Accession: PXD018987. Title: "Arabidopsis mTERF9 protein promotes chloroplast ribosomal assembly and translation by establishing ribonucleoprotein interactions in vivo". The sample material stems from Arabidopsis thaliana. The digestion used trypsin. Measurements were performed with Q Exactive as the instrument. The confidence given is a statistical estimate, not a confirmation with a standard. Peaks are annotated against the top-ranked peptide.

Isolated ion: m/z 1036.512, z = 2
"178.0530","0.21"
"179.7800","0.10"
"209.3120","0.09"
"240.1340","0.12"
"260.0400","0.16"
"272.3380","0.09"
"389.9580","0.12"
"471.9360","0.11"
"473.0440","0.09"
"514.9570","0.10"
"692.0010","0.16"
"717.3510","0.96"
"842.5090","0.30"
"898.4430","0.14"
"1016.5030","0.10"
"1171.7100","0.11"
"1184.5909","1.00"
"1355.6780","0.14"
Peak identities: internal PAA (240.1340) | y7 (717.3510) | y10 (1016.5030) | y12 (1184.5909) | b13 (1355.6780)
Possible sequences:
#1 AVTETEEKPAALDPSSEAAR | 0.60
Observed mass: 2071.009 Da